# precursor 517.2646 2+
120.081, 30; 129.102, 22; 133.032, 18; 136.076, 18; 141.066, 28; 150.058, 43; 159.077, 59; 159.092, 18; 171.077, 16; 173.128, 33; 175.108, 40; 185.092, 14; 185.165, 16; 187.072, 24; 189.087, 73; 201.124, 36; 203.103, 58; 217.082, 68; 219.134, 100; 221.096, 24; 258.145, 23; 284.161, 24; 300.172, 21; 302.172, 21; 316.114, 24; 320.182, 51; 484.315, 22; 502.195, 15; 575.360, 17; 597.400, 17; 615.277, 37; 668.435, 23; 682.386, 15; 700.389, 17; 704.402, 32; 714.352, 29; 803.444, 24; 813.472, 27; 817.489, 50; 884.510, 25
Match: GEEWLVTTV, probability 0.99
Formula: C47H72N10O16 | Monoisotopic mass: 1032.5128 Da | Mass error: +1.8 ppm | Share of listed intensity explained: 33% | Bond coverage: 6 of 8 | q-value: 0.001 | Order not shown by the fragments: G1-E2, T8-V9
Peaks accounted for:
* 159.077 = a2+
* 159.092 = imm W
* 187.072 = b2+
* 201.124 = y2-H2O+
* 219.134 = y2+
* 302.172 = y3-H2O+
* 316.114 = b3+
* 320.182 = y3+
* 502.195 = b4+
* 615.277 = b5+
* 714.352 = b6+
Likely also present: SEIEKLLAM (2+, m/z 517.28): y1+ 150.058, b2+ 217.082, y2+ 221.096, y5+ 575.360, b6+ 700.389, y6+ 704.402, b7+ 813.472, y7+ 817.489, b8+ 884.510

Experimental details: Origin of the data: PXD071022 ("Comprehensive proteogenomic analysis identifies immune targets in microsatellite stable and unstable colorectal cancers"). Species sampled: Homo sapiens. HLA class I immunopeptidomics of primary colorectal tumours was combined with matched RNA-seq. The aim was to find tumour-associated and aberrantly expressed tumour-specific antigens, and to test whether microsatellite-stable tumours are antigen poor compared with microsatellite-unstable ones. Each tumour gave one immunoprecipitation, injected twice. Sample conditions: material: primary tumor tissue (large intestine); clinical group: mucinous adenocarcinoma; extract: HLA class I peptides (W6/32 immunoprecipitation). The peptides were measured without protease digestion. For these measurements the instrument was Orbitrap Ascend.